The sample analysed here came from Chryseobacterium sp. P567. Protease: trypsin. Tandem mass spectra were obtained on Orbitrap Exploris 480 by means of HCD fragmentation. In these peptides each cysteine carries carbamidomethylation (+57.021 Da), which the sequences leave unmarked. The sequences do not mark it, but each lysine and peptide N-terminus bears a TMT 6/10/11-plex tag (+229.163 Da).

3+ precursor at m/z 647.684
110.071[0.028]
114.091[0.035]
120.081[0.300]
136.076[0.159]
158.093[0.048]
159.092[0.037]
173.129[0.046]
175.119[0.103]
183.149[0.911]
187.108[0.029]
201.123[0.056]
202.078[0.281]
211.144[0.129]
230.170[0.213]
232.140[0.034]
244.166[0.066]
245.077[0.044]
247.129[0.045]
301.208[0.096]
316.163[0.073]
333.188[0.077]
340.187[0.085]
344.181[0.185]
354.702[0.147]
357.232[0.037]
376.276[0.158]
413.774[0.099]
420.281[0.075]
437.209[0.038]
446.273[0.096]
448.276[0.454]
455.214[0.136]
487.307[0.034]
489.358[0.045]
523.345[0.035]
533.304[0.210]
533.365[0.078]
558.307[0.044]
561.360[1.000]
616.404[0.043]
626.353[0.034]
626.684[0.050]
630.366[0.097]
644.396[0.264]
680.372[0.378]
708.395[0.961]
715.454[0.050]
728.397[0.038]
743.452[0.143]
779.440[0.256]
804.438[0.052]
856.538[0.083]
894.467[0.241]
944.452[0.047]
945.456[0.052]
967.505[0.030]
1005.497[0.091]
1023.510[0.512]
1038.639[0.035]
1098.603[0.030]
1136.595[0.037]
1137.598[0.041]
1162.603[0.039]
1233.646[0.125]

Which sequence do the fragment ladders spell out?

The precursor, m/z 647.684 with charge state 3+, has neutral mass 1940.030 Da.

y ions in order from the C-terminus, measured from water plus a proton (19.018):
y1 175.119: +156.101 = R
y2 232.140: +57.021 = G
y3 333.188: +101.048 = T
y4 446.273: +113.085 = L/I
y5 533.304: +87.031 = S
y6 680.372: +147.068 = F
y7 779.440: +99.068 = V
y8 894.467: +115.027 = D
y9 1023.510: +129.043 = E
y10 1136.595: +113.085 = L/I
y11 1233.646: +97.051 = P
Beyond the last y ion, up to the whole peptide (MH+): 707.39 = a gap, not read here

b ions: N-terminus first, starting mass one proton (1.007):
b1 301.208: +300.201 = A with the terminal +229.16
b2 448.276: +147.068 = F
b3 561.360: +113.084 = L/I
b4 708.395: +147.035 = M(+15.99)
b? 1162.603: +454.208 = a gap, not read here

Matched peptide: AFLM(ox)PIEDVFSITGR. Calculated mass: 1940.028 Da. Telling L from I takes more than these masses.

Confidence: 0.99
Explained peaks:
120.081,imm(F)
158.093,y1-NH3+
173.129,internal SI-CO
175.119,y1+
183.149,internal PI-CO
201.123,internal SI
211.144,internal PI
230.170,whole tag
232.140,y2+
245.077,internal ED
301.208,b1+
316.163,y3-NH3+
333.188,y3+
340.187,internal PIE
420.281,a2+
446.273,y4+
448.276,b2+
455.214,internal PIED
533.304,y5+
533.365,a3+
561.360,b3+
626.353,prec-CH4SO+++
626.684,prec-CH4SO+++ iso1
644.396,b4-CH4SO+
680.372,y6+
708.395,b4+
779.440,y7+
894.467,y8+
1005.497,y9-H2O+
1023.510,y9+
1098.603,b8-CH4SO+
1136.595,y10+
1137.598,y10+ iso1
1162.603,b8+
1233.646,y11+